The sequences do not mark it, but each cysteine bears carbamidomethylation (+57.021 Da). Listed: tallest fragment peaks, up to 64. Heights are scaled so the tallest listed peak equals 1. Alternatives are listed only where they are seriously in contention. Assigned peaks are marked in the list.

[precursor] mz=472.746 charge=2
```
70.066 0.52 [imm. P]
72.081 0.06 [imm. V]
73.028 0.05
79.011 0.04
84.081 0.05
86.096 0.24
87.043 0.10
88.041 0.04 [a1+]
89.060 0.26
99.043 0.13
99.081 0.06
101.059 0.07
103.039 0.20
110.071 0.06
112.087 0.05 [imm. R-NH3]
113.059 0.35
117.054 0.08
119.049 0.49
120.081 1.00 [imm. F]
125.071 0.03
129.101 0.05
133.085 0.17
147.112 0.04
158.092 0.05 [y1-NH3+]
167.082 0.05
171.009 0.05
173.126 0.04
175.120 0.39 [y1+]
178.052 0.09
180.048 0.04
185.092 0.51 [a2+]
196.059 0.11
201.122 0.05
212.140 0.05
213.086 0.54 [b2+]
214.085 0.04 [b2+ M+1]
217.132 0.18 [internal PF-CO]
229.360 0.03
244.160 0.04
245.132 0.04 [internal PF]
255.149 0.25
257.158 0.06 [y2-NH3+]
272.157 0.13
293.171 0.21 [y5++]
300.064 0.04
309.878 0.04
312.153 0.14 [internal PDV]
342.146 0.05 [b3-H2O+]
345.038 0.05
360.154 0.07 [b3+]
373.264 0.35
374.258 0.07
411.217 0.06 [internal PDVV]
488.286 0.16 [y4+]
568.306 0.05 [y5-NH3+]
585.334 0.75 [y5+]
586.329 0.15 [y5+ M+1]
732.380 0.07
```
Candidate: DPFPDVVR
How sure: almost certain, 99%
Modified residues: none
Chemical formula: C43H65N11O13
Share of listed intensity explained: 56%
Bond coverage: 4 of 7
Protein: Microtubule-associated serine/threonine-protein kinase 1 (Mast1, Q9R1L5)
Position in protein: 333-340
Species: Mus musculus
Neutral mass: 943.477 Da
Order not fixed by the main ion series: D1-P2, D5-V7

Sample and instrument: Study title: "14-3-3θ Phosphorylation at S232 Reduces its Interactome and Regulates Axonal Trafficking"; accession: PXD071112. Species sampled: Mus musculus. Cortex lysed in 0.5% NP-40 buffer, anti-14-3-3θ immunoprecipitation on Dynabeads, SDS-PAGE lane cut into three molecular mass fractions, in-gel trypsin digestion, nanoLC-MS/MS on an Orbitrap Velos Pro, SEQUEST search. Sample conditions: material: cerebral cortex; genotype: Cre control; sex: male; time: 3 months of age; extract: anti-14-3-3θ immunoprecipitation. The protein sample was treated with trypsin for digestion. Fragmentation was carried out by HCD, with LTQ Orbitrap Velos as the instrument.